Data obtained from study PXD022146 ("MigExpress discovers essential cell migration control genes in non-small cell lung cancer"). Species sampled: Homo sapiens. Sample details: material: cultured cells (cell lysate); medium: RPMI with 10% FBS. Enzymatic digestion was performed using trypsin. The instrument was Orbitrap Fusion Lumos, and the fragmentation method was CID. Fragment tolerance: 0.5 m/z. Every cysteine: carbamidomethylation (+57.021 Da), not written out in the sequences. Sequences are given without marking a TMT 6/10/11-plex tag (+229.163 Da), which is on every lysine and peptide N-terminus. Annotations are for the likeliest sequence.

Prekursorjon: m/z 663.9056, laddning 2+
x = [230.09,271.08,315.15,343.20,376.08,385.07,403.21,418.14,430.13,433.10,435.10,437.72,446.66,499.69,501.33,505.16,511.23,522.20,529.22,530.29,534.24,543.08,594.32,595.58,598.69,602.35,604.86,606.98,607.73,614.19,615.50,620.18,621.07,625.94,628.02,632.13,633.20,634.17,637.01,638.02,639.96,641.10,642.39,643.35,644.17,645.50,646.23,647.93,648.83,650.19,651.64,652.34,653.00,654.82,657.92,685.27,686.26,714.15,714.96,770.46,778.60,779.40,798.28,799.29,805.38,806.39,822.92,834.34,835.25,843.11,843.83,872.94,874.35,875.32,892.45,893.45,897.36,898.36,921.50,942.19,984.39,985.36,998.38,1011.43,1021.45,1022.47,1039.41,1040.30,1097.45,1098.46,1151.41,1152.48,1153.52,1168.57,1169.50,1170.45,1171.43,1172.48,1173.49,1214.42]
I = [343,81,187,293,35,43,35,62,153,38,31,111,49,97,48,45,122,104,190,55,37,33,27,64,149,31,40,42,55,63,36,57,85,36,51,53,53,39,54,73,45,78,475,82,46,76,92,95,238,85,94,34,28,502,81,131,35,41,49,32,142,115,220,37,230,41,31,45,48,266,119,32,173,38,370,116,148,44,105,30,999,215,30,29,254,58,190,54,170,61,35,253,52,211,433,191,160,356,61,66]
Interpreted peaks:
- 435.10: y3
- 522.20: y4
- 685.27: y5
- 798.28: y6
- 897.36: y7
- 984.39: y8
- 430.13: b2
- 529.22: b3
- 642.39: b4
- 805.38: b5
- 892.45: b6
- 1039.41: b7
- 1152.48: b8
- 271.08: y2-17
- 418.14: y3-17
- 505.16: y4-17
- 511.23: b3-18
- 874.35: b6-18
- 1021.45: b7-18
- 315.15: a1
- 501.33: a3
- 1011.43: a7
- 343.20: b1 or y5^2
- 654.82: precursor-18^2
- 530.29: b3+i
- 643.35: b4+i
- 686.26: y5+i
- 799.29: y6+i
- 806.39: b5+i
- 875.32: b6-18+i
- 893.45: b6+i
- 898.36: y7+i
- 985.36: y8+i
- 1022.47: b7-18+i
- 1040.30: b7+i
- 1153.52: b8+i
First choice: ISVLYSFLR
Match probability: 0.99
Competing matches: none found
PTMs: only the fixed ones
Chemical formula: C61[13C]4H104N13[15N]O15
Matched intensity: 52%
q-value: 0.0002
Source protein: Probable ATP-dependent RNA helicase DDX10 (DDX10, Q13206)
Protein positions: 301-309